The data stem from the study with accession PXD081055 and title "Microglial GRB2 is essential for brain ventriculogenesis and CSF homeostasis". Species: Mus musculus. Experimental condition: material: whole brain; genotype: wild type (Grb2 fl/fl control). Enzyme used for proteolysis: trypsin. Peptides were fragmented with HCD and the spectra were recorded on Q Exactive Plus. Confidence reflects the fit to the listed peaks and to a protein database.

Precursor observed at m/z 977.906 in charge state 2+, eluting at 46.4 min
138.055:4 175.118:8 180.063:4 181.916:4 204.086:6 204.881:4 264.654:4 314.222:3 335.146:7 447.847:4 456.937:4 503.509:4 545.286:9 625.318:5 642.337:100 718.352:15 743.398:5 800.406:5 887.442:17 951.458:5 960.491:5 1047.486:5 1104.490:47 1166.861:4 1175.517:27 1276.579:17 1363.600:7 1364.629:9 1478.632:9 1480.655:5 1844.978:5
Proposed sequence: GNSSMDSTAGC(+57.02)SGTPPIC(+57.02)R (very high)
Modified residues: carbamidomethylation on C11 and carbamidomethylation on C18
Calculated mass: 1953.7979 Da
Intensity explained: 75%
Cleavages seen: 13 of 18
Source protein: Neurofibromin (Nf1, Q04690)
Taxon: Mus musculus
Order taken from the database: G1-M5, P16-I17
Peak labels: y1 at 175.118, y2 at 335.146, y4 at 545.286, y5 at 642.337, y6 at 743.398, y7 at 800.406, y8 at 887.442, y9 at 1047.486, y10 at 1104.490, y11 at 1175.517, y12 at 1276.579, y13 at 1363.600, y14 at 1478.632, y5-17 at 625.318